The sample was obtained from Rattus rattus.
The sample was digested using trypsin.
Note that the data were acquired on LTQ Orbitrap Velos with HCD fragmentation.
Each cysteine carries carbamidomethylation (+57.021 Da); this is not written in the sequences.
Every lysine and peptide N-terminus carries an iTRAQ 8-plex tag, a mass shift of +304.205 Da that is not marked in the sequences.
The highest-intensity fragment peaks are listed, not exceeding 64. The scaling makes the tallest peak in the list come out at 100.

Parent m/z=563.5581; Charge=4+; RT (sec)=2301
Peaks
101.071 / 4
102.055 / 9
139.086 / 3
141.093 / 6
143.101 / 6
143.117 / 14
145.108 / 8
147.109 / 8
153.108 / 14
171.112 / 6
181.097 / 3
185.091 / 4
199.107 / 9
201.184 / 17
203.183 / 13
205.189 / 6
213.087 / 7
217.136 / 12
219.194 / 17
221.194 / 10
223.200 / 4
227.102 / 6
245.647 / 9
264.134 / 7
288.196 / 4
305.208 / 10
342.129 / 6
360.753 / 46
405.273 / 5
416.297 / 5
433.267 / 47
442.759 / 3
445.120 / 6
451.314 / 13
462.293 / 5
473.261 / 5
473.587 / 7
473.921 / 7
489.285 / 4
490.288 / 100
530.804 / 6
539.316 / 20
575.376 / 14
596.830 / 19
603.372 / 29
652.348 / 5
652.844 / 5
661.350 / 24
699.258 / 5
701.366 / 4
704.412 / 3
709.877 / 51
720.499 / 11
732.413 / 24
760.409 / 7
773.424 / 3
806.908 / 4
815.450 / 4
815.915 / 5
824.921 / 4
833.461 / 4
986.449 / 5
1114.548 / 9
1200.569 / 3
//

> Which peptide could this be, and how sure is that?
QGIETPEDQNDLRK (prob. 99%)

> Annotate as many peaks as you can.
451.314: y1, 720.499: y3, 360.753: y3(2+), 539.316: y6(2+), 596.830: y7(2+), 661.350: y8(2+), 709.877: y9(2+), 473.587: y9(3+), 824.921: y11(2+), 433.267: b1, 490.288: b2, 603.372: b3, 732.413: b4, 833.461: b5, 530.804: y6-NH3(2+), 652.348: y8-H2O(2+), 701.366: y9-NH3(2+), 815.915: y11-H2O(2+), 473.261: b2-NH3, 815.450: b5-H2O, 405.273: a1, 462.293: a2, 575.376: a3, 704.412: a4, 143.117: GI-CO internal, 171.112: GI internal, 181.097: TP-H2O internal, 199.107: TP internal, 227.102: PE internal, 342.129: PED internal, 699.258: PEDQND internal, 101.071: immonium Q, 102.055: immonium E, 305.208: whole tag, 473.921: y9(3+) 13C, 652.844: y8-H2O(2+) 13C

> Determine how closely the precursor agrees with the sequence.
The error is -1.4 ppm, given a calculated m/z of 563.5589.

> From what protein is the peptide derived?
Splicing factor 1 (Sf1, F1LM37, Rattus norvegicus), residues 230 to 243 (shared; other genes: 1).

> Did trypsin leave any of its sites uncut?
After R13; 1 in total.